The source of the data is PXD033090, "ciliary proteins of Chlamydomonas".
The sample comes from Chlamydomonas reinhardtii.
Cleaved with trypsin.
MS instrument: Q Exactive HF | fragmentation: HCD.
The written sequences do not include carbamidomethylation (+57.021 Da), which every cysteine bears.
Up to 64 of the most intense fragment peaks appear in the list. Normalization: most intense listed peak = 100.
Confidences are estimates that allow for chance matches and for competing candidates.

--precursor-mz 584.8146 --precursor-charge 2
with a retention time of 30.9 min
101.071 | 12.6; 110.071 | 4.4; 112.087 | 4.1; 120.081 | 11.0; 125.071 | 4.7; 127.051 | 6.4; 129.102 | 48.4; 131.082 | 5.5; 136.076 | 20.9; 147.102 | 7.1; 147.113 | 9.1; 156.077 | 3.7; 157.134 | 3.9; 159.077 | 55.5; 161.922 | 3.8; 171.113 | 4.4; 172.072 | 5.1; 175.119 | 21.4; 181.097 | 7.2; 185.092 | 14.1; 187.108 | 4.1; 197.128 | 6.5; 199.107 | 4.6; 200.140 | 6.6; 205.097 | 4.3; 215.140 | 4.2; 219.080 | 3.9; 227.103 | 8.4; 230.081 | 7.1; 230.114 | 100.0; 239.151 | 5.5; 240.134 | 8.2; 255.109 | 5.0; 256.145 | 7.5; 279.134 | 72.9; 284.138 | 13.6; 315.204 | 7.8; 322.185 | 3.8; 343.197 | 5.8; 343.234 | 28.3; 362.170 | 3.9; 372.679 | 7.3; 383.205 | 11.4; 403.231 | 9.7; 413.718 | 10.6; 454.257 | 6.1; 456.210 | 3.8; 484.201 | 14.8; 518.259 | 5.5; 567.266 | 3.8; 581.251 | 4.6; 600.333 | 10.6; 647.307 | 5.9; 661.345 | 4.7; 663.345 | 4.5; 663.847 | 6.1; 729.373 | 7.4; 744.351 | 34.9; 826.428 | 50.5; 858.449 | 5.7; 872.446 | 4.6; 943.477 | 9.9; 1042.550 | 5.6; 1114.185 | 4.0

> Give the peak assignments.
ion	m/z
y1	147.11
y3	343.23
y6	600.33
y7	729.37
y8	826.43
y8++	413.72
b2	159.08
b3	230.11
b4	343.20
y1-H2O	129.10
a2	131.08
a4	315.20
internal PEGAE	484.20
internal PEGAEP	581.25

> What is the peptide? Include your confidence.
1. TGALPEGAEPVK (99%)

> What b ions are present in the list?
b2, b3 and b4.

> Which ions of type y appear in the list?
y1, y3, y6, y7 and y8.